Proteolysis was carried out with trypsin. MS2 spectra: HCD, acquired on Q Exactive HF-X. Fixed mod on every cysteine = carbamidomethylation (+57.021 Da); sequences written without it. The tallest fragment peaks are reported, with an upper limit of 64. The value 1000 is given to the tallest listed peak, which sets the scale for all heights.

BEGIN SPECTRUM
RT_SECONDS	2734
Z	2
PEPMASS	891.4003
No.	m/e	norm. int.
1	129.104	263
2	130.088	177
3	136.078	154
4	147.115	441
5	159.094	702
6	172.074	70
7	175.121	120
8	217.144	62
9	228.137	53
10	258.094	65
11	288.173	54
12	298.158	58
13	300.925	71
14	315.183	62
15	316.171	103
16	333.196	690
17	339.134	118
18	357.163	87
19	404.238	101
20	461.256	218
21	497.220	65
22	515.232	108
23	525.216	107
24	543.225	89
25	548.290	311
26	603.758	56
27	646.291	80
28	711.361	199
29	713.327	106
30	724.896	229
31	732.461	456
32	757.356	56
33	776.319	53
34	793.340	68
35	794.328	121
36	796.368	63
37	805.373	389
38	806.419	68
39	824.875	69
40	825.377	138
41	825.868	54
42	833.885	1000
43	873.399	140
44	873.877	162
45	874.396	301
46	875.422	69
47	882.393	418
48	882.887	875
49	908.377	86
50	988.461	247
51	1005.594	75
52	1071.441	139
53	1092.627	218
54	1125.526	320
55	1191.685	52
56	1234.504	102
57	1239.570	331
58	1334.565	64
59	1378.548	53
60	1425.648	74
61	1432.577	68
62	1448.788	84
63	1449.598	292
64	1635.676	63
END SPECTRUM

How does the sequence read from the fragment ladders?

The precursor sits at m/z 891.4003 with charge 2+, so the neutral mass is 1780.786 Da.

From the C-terminus, the y series, with water plus one proton (19.018) as its origin:
y1 147.115: +128.097 = K
y2 333.196: +186.081 = W
y3 404.238: +71.042 = A
y4 461.256: +57.018 = G
y5 548.290: +87.034 = S
y6 711.361: +163.071 = Y
y8 988.461: +277.100 = a gap (could be N + Y, in either order)
y9 1125.526: +137.065 = H
y10 1239.570: +114.044 = N
y11 1425.648: +186.078 = W
From the last y ion to the whole peptide (MH+): 356.15 = an open gap

Reading the b ions from the N-terminus, with a proton (1.007) as the start:
b(n) 543.225: +542.218 = an open gap
b(n) 794.328: +251.103 = a gap (could be H + N, in either order)
b(n) 908.377: +114.049 = N
b(n) 1071.441: +163.064 = Y
b(n) 1234.504: +163.063 = Y
b(n) 1378.548: +144.044 = a gap (could be G + S, in either order)
b(n) 1449.598: +71.050 = A
b(n) 1635.676: +186.078 = W
Remaining mass between the last b ion and MH+ - H2O: 128.11 = K

From these steps alone: [gap 356.15]WNHNYYSGAWK.

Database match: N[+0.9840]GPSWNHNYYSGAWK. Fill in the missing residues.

- N[+0.9840]GPS: calculated 356.133, observed 356.15
Total: 1780.759 Da calculated, 1780.786 Da from the precursor.

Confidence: 0.99
Identified fragments:
y1: 147.115
y2: 333.196
y3: 404.238
y4: 461.256
y5: 548.290
y6: 711.361
y8: 988.461
y9: 1125.526
y10: 1239.570
y11: 1425.648
y11++: 713.327
y13++: 805.373
y14++: 833.885
b5: 543.225
b7: 794.328
b8: 908.377
b9: 1071.441
b10: 1234.504
b12: 1378.548
b13: 1449.598
b14: 1635.676
y1-H2O: 129.104
y1-NH3: 130.088
y2-H2O: 315.183
y2-NH3: 316.171
y13-H2O++: 796.368
y14-H2O++: 824.875
y14-NH3++: 825.377
b4-H2O: 339.134
b5-H2O: 525.216
b7-H2O: 776.319
b13-NH3: 1432.577
a5: 515.232
prec-H2O++: 882.393
prec-NH3++: 882.887
imm. Y: 136.078
imm. W: 159.094